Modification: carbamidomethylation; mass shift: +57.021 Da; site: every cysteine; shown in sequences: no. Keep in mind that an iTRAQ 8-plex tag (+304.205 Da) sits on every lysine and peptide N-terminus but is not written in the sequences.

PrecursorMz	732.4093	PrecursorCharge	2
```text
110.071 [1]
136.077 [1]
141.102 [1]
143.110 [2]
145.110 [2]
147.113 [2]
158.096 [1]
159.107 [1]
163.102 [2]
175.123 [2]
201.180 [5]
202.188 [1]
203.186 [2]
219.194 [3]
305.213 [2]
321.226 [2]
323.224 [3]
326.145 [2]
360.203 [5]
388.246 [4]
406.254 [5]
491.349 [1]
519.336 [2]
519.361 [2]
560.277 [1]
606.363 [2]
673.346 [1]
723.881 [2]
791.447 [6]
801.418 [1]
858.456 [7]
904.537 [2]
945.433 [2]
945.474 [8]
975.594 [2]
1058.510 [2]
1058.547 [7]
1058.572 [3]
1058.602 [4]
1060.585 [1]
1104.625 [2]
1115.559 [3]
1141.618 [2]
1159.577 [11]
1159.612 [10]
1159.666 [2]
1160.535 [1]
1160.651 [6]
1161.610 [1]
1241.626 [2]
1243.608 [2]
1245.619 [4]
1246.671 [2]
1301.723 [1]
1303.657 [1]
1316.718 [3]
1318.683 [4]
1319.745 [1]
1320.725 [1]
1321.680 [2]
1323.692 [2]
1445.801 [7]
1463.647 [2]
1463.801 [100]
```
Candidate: TLSGQLAEGQR (99%)
Modifications: only the fixed ones | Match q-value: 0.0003 | Neutral mass: 1462.804 Da | Residues the ladder does not order: G9-R11
Assigned peaks: y1-NH3 = 158.096 | whole tag = 305.213 | y3 = 360.203 | b1 = 406.254 | a2 = 491.349 | b2 = 519.336 | y5 = 560.277 | b5 = 791.447 | y7 = 801.418 | y8 = 858.456 | b6 = 904.537 | y9 = 945.474 | b7 = 975.594 | y10 = 1058.547 | b8 = 1104.625 | prec = 1463.801

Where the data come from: Species: Arachis hypogaea. Recorded for this sample: run type: fraction series; material: shell; extract: high-pH reversed-phase peptide fraction; itraq channels: mixed treatment conditions. Protease: trypsin. Instrument used: TripleTOF 5600.